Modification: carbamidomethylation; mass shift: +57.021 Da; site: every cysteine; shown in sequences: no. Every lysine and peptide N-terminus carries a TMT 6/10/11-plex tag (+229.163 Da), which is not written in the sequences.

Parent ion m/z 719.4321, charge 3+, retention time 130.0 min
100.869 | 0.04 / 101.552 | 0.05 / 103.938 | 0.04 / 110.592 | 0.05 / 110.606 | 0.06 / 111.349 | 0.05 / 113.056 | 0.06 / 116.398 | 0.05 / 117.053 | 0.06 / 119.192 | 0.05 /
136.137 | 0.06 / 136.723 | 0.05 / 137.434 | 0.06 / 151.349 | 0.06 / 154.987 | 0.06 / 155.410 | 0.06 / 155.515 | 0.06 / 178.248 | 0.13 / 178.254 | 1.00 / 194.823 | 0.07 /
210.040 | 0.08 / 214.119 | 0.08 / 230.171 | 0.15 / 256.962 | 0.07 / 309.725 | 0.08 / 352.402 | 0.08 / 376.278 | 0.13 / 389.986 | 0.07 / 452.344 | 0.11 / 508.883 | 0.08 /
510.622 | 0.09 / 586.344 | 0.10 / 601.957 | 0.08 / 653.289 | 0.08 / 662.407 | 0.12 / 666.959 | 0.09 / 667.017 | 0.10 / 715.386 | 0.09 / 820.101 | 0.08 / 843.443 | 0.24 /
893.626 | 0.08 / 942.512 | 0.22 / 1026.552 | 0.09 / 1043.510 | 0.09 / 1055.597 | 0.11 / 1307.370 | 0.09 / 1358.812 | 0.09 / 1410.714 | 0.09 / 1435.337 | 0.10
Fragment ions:
m/z 376.278: y1 +K
m/z 662.407: y4 +TNA
m/z 586.344: b3 +DQL
m/z 715.386: b4 +E
m/z 843.443: b5 +Q
m/z 942.512: b6 +V
m/z 1055.597: b7 +L
m/z 230.171: intact tag
Suggested sequence: DQLEQVLVNILTNAK
Conf.: very high
Also possible: nothing close
Molecular formula: C90[13C]8H168N22[15N]2O29; Theoretical neutral mass: 2155.2618 Da; Explained intensity: 23%; Cleavages seen: 7 of 14; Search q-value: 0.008; Taxon: Desulfitobacterium hafniense; Neutral mass: 2155.274 Da; Residues the ladder does not order: D1-L3, V8-L11, T12-A14

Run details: Sampled organism(s): Desulfitobacterium hafniense DCB-2. Recorded for this sample: strain: DCB-2; material: cells; extract: OFF-Gel peptide fraction; fraction: 01. The digestion used trypsin. Fragmentation by HCD; spectra measured on Orbitrap Fusion Lumos.